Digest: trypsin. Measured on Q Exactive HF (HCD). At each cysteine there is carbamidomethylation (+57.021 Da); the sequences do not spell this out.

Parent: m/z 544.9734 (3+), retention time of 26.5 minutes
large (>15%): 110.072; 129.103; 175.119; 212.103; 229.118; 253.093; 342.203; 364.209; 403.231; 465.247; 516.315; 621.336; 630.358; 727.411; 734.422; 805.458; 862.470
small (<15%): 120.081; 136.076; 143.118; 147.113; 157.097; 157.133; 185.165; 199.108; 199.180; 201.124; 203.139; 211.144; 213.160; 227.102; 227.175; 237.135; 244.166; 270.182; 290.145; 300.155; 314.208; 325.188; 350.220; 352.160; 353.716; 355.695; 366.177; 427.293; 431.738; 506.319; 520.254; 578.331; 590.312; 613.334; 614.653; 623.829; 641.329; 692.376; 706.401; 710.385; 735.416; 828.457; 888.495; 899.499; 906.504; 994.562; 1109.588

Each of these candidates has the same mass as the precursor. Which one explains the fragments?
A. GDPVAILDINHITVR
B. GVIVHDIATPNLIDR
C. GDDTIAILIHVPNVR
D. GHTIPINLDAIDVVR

Answer: B
Count the b and y ions that match: 1 for A, 15 for B, 1 for C and 1 for D.

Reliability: very strong
Annotation:
175.12 → y1
290.15 → y2
403.23 → y3
516.32 → y4
630.36 → y5
727.41 → y6
364.21 → y6²⁺
828.46 → y7
899.50 → y8
157.10 → b2
270.18 → b3
621.34 → b6
734.42 → b7
805.46 → b8
906.50 → b9
613.33 → y5-NH3
710.39 → y6-NH3
355.70 → y6-NH3²⁺
994.56 → y9-H2O
1109.59 → y10-H2O
623.83 → y11-H2O²⁺
888.50 → b9-H2O
129.10 → a2
185.17 → VI-CO internal
199.11 → TP internal
199.18 → LI-CO internal
201.12 → DI-CO internal
212.10 → PN internal
213.16 → VI internal
227.18 → LI internal
229.12 → DI internal
237.14 → VH internal
253.09 → HD internal
300.16 → DIA internal
325.19 → PNL internal
342.20 → LID internal
350.22 → IVH internal
352.16 → VHD internal
366.18 → HDI internal
465.25 → IVHD internal
110.07 → immonium H